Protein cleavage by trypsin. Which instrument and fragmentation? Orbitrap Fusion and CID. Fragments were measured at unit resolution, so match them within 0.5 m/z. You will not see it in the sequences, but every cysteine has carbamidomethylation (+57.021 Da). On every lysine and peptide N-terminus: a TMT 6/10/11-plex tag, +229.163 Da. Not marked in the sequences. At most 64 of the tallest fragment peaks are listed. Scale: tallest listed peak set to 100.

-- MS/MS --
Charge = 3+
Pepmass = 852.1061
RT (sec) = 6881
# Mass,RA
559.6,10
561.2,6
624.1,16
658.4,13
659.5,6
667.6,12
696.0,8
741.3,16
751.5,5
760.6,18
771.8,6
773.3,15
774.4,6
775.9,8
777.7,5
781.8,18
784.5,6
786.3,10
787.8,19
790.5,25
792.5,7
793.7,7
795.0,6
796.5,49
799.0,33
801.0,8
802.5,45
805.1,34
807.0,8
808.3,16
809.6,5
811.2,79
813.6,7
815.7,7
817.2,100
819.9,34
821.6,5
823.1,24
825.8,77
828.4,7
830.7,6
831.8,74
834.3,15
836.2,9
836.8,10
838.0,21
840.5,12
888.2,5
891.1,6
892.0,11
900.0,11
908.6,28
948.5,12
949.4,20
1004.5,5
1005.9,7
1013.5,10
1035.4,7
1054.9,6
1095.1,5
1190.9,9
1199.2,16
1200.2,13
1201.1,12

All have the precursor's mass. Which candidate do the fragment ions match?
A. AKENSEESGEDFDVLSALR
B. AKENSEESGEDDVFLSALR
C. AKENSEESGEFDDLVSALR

Choice C, AKENSEESGEFDDLVSALR. The number of matched b and y ions is 13 for A, 12 for B and 16 for C.

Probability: 99%
Peak identities:
773.3  y7
559.6  b6²⁺
624.1  b7²⁺
667.6  b8²⁺
696.0  b9²⁺
760.6  b10²⁺
834.3  b11²⁺
1054.9  b15²⁺
1190.9  b18²⁺
658.4  y6 or b2
774.4  y7 iso1